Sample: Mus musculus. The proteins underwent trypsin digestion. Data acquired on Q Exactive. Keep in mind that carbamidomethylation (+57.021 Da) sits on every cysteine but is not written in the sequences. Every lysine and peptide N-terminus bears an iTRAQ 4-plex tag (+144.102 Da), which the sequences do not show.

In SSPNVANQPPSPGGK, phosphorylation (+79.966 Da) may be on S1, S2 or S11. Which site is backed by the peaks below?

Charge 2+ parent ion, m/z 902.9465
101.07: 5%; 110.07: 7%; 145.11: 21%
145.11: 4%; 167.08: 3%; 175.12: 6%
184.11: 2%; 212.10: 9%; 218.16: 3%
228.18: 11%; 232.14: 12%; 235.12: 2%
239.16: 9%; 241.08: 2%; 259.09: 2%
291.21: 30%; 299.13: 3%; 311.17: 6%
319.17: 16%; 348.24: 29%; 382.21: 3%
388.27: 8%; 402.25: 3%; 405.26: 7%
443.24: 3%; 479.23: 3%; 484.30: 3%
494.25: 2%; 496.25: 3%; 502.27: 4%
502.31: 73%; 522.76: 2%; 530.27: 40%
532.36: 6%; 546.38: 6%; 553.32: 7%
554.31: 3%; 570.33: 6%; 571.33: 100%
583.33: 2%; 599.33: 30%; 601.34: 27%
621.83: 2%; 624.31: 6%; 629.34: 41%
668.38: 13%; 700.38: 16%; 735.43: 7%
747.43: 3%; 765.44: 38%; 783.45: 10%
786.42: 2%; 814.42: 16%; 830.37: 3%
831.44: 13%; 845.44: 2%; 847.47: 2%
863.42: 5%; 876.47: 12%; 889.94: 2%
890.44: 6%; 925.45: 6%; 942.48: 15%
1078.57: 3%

Position of the modification: S11. Written out: SSPNVANQPPS(+79.97)PGGK. The ion evidence from b4 at 530.27, b5 at 629.34 and b6 at 700.38 matches a modified S11 and not a modification on S2. The fragment evidence, b4 at 530.27, b5 at 629.34 and b6 at 700.38, agrees with S11 but not with S1.

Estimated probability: 99%
Marked peaks:
| m/z | ion |
|---|---|
| 101.07 | imm Q |
| 145.11 | whole tag |
| 184.11 | int PN-CO |
| 212.10 | int PN |
| 232.14 | b1 |
| 291.21 | y1 |
| 299.13 | int SPN |
| 311.17 | int PNV |
| 319.17 | b2 |
| 348.24 | y2 |
| 382.21 | int PNVA |
| 405.26 | y3 |
| 484.30 | y4-H2O |
| 496.25 | int PNVAN |
| 502.27 | a4 |
| 502.31 | y4 |
| 530.27 | b4 |
| 571.33 | y5-H3PO4 |
| 601.34 | a5 |
| 624.31 | int PNVANQ |
| 629.34 | b5 |
| 668.38 | y6-H3PO4 |
| 700.38 | b6 |
| 765.44 | y7-H3PO4 |
| 814.42 | b7 |
| 863.42 | y7 |
| 925.45 | b8-NH3 |
| 942.48 | b8 |
| 1078.57 | y10-H3PO4 |